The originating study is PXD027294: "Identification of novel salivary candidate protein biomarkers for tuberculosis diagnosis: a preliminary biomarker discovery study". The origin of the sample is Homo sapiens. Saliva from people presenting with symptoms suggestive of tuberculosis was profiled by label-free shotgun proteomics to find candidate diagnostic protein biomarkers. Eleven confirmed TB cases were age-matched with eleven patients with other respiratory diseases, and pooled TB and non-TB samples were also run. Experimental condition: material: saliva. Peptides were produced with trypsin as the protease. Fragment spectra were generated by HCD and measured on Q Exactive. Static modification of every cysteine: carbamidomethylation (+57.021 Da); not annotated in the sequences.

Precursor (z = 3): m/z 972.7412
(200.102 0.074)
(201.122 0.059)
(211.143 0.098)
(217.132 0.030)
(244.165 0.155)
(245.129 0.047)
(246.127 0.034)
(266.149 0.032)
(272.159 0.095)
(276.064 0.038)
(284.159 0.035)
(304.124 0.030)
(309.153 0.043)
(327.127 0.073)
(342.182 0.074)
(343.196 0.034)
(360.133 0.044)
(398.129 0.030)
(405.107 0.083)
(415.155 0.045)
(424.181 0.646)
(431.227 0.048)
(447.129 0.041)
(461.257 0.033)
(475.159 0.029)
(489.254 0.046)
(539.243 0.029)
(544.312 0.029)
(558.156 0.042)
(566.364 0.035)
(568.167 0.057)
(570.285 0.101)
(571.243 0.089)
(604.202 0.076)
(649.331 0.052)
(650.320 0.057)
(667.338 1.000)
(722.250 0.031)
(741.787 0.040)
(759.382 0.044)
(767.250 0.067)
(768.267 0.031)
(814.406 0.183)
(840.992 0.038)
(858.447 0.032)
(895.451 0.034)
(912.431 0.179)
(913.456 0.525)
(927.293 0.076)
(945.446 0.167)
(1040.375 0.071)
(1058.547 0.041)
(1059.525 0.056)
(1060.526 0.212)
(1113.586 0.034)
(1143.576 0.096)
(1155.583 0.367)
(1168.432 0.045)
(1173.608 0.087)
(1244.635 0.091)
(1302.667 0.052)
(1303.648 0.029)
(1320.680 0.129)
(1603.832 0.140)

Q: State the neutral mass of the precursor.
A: Evaluating 3 × (m/z − 1.00728) gives 2915.202 Da.

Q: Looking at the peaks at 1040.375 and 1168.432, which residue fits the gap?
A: The observed gap, 128.057, agrees with the residue mass of glutamine (Q), 128.059.

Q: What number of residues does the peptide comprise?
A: Number of residues: 24.

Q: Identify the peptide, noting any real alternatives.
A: AQCDEYCIQGDNCFPIMFPPNDPK
Estimated probability: 99%

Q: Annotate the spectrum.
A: {"244.165": "y2", "570.285": "y5", "667.338": "y6", "814.406": "y7", "945.446": "y8", "1155.583": "y10", "200.102": "b2", "360.133": "b3", "475.159": "b4", "604.202": "b5", "927.293": "b7", "1040.375": "b8", "1168.432": "b9", "649.331": "y6-18", "211.143": "internal-PI", "217.132": "internal-FP-28", "245.129": "internal-FP", "276.064": "internal-CD", "309.153": "internal-PPN", "327.127": "internal-PND", "342.182": "internal-PIM", "405.107": "internal-CDE", "415.155": "internal-QGDN", "424.181": "internal-PPND", "447.129": "internal-GDNC", "489.254": "internal-FPIM", "568.167": "internal-CDEY"}